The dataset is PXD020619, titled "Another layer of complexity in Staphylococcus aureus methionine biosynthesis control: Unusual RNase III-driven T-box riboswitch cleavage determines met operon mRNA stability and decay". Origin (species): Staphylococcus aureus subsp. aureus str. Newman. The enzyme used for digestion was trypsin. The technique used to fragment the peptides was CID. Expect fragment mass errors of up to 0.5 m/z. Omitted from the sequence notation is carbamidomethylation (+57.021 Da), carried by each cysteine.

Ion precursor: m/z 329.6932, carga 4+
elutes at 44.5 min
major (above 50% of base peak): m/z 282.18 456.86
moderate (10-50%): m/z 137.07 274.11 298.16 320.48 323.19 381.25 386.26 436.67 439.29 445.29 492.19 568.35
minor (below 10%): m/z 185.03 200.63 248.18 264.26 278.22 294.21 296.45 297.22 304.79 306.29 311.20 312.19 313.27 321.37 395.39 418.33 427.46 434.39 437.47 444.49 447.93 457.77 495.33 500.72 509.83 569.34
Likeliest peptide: R(+10)MEQVDLIK(+8)R(+10)
Conf.: secure
Modifications: a heavy SILAC label on R1, a heavy SILAC label on K9 and a heavy SILAC label on R10
Chemical formula: C36[13C]18H98N8[15N]10O16S
Monoisotopic mass: 1314.7436 Da
Matched intensity: 20%
From protein: HTH-type transcriptional regulator MgrA (mgrA, P0C1S0)
Organism: Staphylococcus aureus
Peaks accounted for:
* 185.03 = y1 +R(+10)
* 434.39 = y3 +IK(+8)
* 274.11 = y4 2+ +L
* 381.25 = y6 2+ +VD
* 445.29 = y7 2+ +Q
* 509.83 = y8 2+ +E
* 298.16 = b2 +R(+10)M